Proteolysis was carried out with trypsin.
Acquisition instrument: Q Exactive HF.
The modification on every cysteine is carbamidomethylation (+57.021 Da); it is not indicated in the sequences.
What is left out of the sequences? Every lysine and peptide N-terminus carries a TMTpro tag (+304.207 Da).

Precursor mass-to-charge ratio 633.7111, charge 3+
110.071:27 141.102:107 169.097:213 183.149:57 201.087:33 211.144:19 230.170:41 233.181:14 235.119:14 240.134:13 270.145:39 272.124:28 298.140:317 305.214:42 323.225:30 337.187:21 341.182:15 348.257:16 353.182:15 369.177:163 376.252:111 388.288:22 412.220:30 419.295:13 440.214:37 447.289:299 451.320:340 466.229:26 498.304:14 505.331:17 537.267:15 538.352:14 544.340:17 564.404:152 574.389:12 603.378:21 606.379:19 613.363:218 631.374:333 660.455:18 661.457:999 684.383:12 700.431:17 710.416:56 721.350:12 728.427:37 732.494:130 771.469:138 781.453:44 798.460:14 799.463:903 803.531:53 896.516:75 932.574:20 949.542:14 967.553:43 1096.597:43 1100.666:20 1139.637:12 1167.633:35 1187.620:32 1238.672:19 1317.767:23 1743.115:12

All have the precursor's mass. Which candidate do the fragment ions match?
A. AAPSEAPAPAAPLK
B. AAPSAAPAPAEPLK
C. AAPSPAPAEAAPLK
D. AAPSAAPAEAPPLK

Choice C (AAPSPAPAEAAPLK).

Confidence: secure, 99%
Peak labels: 661.457 y3 | 799.463 b6 | 451.320 y1 | 631.374 b4 | 298.140 PAE internal | 447.289 b2 | 613.363 b4-H2O | 169.097 AP internal | 369.177 APAE internal | 564.404 y2 | 771.469 a6 | 732.494 y4 | 376.252 b1 | 141.102 AP-CO internal | 896.516 b7 | 183.149 PL-CO internal | 710.416 b5-H2O | 803.531 y5 | 781.453 b6-H2O | 1096.597 b9 | 967.553 b8 | 305.214 cleaved tag | 440.214 PAEAA internal | 728.427 b5 | 1167.633 b10 | 201.087 AE internal | 272.124 AEA internal | 466.229 PAPAE internal | 603.378 a4 | 337.187 PAPA internal | 932.574 y6 | 1100.666 y8 | 1238.672 b11 | 211.144 PL internal | 700.431 a5 | 544.340 b3 | 348.257 a1 | 537.267 PAPAEA internal | 353.182 APSP internal | 949.542 b8-H2O | 240.134 APA internal | 419.295 a2 | 1139.637 a10